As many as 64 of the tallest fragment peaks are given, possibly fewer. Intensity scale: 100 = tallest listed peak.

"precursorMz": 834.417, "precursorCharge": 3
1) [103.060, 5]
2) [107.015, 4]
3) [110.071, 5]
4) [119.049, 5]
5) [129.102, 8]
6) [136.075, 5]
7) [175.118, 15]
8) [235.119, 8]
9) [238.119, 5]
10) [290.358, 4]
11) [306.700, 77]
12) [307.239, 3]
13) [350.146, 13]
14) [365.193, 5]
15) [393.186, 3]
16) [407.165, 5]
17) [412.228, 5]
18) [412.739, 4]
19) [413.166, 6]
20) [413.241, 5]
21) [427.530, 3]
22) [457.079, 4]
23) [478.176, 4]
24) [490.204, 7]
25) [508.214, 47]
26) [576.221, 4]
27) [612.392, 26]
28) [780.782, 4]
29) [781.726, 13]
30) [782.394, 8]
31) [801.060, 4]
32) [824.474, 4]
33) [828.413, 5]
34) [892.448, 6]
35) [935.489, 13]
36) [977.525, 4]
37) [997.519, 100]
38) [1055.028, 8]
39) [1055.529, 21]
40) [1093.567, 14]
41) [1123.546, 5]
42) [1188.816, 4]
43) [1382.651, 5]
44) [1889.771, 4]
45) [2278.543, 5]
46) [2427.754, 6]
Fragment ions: y1+ +R = 175.12, y5+ = 612.39, y5++ = 306.70, y7+ +PD = 824.47, y7++ = 412.74, y18++ = 892.45, y20++ +PL = 997.52, y21++ +D = 1055.03, y23+++ +PH = 781.73, b4+ = 393.19, b5+ +D = 508.21, b3-H2O+ = 238.12, b5-H2O+ = 490.20, a4+ = 365.19, precursor-H2O+++ = 828.41, int PH = 235.12, int PHD = 350.15, int GPHD = 407.17, immonium H = 110.07
First choice: TGPHDPLGGASSLGEATEPDPLRAR
Match confidence: 0.90
PTMs: none
Monoisotopic mass: 2500.2306 Da
Protein's organism: Homo sapiens
Residues whose order the peaks leave open: T1-G2, P3-H4, P6-L7, G8-E18, P19-D20, P21-A24

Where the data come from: The sample under study is from Homo sapiens. Experimental condition: material: ejaculated spermatozoa. Proteins were subjected to digestion with trypsin. Fragmentation = HCD.